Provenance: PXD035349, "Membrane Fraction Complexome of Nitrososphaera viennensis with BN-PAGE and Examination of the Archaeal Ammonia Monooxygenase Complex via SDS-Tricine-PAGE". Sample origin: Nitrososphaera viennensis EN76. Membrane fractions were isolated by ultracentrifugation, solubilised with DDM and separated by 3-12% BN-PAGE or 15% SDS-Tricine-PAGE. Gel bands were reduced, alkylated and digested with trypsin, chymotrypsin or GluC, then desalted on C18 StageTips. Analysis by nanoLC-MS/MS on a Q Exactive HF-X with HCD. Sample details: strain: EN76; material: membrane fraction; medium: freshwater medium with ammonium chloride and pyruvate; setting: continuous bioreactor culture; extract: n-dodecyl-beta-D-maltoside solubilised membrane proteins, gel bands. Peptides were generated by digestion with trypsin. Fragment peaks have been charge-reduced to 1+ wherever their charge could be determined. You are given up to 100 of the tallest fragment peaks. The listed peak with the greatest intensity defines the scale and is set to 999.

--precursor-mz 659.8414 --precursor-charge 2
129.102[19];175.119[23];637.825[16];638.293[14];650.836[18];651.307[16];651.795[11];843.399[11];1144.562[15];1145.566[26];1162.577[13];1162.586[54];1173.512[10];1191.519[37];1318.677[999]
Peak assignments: [(175.119, "y1+ +R"), (1162.586, "y9+"), (843.399, "b7+"), (1144.562, "b10+ +ITS"), (1145.566, "y9-NH3+"), (129.102, "a2+"), (650.836, "p-H2O++"), (1318.677, "p+")]
Putative peptide: GVPYKFEITSR + a sodium ion in place of a proton (+21.982 Da) (site open) (prob. 40%)
Precursor neutral mass: 1317.668 Da